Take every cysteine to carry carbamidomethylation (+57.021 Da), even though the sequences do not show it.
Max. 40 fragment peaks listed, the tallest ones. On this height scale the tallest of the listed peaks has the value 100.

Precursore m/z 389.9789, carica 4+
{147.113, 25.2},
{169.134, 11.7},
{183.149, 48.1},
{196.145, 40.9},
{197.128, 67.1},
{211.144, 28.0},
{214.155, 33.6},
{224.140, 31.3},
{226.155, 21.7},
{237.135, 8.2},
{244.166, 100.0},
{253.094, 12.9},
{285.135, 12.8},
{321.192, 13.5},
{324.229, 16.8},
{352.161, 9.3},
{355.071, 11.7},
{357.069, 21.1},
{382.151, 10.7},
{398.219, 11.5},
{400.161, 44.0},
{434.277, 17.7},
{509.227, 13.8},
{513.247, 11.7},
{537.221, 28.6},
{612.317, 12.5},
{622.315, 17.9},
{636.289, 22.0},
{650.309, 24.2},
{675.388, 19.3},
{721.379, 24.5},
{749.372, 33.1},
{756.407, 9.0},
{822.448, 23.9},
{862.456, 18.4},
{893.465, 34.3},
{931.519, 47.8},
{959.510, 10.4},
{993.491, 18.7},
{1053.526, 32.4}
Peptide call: QIPIIVHDFHIPK
Certainty: probable, 90%
Alternatives: n/a
Molecular formula: C75H117N19O17
Calculated mass: 1555.8875 Da
Mass error: -0.6 ppm
Matched intensity: 43%
Bond coverage: 5 of 12
Order not shown by the fragments: Q1-V6, F9-I11
Annotation:
- y1, 147.113
- y2, 244.166
- y5++, 321.192
- y6, 756.407
- y7, 893.465
- y2-H2O, 226.155
- b2-H2O, 224.140
- b4-H2O, 434.277
- a2, 214.155
- int(IPI), 324.229
- int(VHD), 352.161
- int(FHI), 398.219
- int(HDF), 400.161
- int(DFHI), 513.247
- int(HDFH), 537.221
- int(PIIVHD), 675.388

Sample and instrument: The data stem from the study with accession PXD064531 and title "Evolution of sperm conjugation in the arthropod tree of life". Experimental condition: organism: Cuerna striata; material: spermatostyles (pooled from several males); extract: SDS-PAGE gel slice, in-gel tryptic digest; fraction: gel slice 3. The sample was digested using trypsin. Data acquired on Orbitrap Fusion Lumos.